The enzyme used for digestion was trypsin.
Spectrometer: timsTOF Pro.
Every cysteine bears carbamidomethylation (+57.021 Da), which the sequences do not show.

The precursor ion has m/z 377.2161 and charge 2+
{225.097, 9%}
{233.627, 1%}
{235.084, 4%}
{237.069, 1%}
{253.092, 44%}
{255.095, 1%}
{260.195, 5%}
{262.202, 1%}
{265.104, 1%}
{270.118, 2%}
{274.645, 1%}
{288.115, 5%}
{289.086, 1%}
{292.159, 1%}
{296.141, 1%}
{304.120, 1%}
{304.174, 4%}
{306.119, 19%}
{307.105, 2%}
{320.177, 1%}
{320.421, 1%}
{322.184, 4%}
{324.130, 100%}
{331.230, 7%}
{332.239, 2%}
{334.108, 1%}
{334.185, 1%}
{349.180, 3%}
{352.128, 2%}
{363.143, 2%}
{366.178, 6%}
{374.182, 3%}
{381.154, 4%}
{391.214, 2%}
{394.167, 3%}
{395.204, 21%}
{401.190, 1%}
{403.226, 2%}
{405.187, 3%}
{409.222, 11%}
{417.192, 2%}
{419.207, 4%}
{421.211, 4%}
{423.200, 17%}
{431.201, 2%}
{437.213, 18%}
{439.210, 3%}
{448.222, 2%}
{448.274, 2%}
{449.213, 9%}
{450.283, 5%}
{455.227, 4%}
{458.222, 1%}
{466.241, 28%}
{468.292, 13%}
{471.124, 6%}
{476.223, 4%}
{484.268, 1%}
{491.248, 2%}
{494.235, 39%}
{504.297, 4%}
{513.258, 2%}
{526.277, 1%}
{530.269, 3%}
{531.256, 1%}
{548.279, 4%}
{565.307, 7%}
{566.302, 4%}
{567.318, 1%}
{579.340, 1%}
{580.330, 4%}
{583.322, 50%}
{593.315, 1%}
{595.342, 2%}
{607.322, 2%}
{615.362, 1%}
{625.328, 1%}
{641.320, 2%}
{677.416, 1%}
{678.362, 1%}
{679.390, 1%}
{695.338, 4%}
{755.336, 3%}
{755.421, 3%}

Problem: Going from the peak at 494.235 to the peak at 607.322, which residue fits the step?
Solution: The gap amounts to 113.087; the matching residue is leucine or isoleucine (L/I) at residue mass 113.084.

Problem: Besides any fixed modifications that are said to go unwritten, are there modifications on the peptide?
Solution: Negative.

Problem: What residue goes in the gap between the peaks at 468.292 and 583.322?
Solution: Here the gap is 115.030, a match for aspartate (D) with its residue mass of 115.027.

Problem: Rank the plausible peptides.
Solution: {"GIDHAIK": "98%"}

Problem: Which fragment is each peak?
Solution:
324.130: int(DHA)
583.322: y_5
494.235: b_5
466.241: a_5
395.204: a_4
437.213: int(IDHA)
423.200: b_4
468.292: y_4
331.230: y_3
565.307: y_5-18
366.178: int(IDH)
450.283: y_4-18
260.195: y_2
476.223: b_5-18
322.184: int(HAI)
566.302: y_5-17
405.187: b_4-18
607.322: b_6
679.390: y_6-17
292.159: y_5^2

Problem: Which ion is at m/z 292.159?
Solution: At m/z 292.159 the ion is y_5^2, which denotes the last 5 residues (DHAIK), charge 2+.

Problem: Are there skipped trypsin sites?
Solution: There are none.

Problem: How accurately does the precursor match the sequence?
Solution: theoretical_mz=377.2163; error=-0.6 ppm.